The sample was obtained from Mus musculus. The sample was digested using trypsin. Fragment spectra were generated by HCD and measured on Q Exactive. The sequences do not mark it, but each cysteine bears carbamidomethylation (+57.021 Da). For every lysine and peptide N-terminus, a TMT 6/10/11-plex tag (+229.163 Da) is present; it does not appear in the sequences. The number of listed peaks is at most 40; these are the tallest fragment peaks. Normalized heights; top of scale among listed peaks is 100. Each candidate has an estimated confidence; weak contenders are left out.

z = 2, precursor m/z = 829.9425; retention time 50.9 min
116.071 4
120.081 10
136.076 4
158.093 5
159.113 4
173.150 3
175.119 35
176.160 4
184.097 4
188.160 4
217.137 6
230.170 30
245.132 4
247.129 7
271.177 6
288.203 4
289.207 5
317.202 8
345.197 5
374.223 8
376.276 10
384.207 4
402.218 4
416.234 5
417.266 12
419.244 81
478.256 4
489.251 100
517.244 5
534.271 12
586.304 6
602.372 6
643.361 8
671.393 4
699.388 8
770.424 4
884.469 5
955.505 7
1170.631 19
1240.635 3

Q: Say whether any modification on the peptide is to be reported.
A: No reportable modification.

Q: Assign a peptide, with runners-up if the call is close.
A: SGDPIANAVADMLR
Reliability: high, 99%

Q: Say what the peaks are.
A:
b3	489.251
y3	419.244
y1	175.119
whole tag	230.170
y11	1170.631
y4	534.271
b2	374.223
b1	317.202
b5	699.388
b8	955.505
b4	586.304
y2-NH3	271.177
int(ML-CO)	217.137
y1-NH3	158.093
b7	884.469
a1	289.207
y4-NH3	517.244
b6	770.424
y3-NH3	402.218
y2	288.203
a5	671.393
int(ML)	245.132
b11	1240.635